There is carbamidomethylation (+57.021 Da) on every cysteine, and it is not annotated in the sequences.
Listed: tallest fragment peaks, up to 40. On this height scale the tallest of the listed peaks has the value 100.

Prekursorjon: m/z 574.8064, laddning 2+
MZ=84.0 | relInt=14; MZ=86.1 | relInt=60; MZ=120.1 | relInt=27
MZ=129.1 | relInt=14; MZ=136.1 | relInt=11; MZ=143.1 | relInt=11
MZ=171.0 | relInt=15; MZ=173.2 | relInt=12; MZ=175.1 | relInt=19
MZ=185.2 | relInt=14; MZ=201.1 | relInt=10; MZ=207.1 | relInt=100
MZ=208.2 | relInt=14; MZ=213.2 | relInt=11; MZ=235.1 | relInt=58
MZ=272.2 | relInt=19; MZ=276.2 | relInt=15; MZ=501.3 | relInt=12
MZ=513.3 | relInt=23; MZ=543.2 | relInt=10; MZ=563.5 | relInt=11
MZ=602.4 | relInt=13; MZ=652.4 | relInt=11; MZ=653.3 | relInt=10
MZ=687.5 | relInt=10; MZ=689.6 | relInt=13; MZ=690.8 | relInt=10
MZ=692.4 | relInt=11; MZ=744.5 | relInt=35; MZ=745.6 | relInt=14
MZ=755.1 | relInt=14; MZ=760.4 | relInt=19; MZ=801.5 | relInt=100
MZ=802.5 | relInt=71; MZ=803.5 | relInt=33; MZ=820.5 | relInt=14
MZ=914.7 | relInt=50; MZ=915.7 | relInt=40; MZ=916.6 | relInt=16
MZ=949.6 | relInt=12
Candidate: SFLGGSSQLPR - confident
Formula: C50H81N15O16 | Backbone bonds with an ion: 7 of 10 | Protein: Apicomplexan specific, related protein (TGME49_223790, S8G5H2) | Position in protein: 573-583 | Organism: Toxoplasma gondii
Labelled peaks:
- y(1), 175.1
- y(2), 272.2
- y(4), 513.3
- y(6), 687.5
- y(7), 744.5
- y(8), 801.5
- y(9), 914.7
- b(2), 235.1
- a(2), 207.1
- L/I immonium, 86.1
- F immonium, 120.1
- y(7) 13C, 745.6

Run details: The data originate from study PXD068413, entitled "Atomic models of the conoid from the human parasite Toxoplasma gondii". Sampled organism(s): Toxoplasma gondii. The enzyme used for digestion was trypsin. MS used: Orbitrap Eclipse. Low-resolution MS/MS; allow 0.5 m/z on fragment masses.